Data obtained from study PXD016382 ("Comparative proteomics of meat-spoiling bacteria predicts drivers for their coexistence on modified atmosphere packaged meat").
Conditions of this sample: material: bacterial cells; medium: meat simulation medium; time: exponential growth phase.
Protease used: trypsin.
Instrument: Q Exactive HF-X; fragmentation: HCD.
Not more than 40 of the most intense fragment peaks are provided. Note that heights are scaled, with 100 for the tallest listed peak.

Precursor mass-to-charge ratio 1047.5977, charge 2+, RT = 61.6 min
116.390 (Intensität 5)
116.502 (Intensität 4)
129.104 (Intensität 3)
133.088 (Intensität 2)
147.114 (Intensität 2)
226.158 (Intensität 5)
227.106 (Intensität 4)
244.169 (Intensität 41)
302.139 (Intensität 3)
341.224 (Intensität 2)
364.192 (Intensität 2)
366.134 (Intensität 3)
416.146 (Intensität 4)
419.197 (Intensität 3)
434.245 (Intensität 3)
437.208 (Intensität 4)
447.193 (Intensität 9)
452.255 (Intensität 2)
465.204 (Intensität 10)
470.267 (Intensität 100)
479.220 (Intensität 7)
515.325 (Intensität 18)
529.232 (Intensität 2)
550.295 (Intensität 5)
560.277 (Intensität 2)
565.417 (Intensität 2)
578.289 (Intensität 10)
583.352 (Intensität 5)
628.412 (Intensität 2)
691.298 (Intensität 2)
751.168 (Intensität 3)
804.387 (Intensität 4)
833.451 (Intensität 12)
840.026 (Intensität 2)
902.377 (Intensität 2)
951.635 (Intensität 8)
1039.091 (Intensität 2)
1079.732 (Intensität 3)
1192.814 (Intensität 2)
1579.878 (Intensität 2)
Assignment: DNADLQNMLKPILIPTGIK, probability 90%
Formula: C93H160N24O28S
Theoretical neutral mass: 2093.1555 Da
Share of listed intensity explained: 17%
Bonds covered: 8 of 18
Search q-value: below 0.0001
Source protein: dUTP diphosphatase (KIJ12_00165, A0A9Q3STV9)
Position in protein: 63-81
Neutral mass: 2093.181 Da
Residues whose order the peaks leave open: D1-D4, Q6-M8, P11-L13, P15-I18
Fragment ions: 129.104 y1-H2O; 147.114 y1; 416.146 b4; 515.325 y5; 529.232 b5; 628.412 y6; 840.026 y15²⁺; 902.377 b8; 951.635 y9; 1039.091 prec-NH3²⁺; 1079.732 y10; 1192.814 y11; 1579.878 b14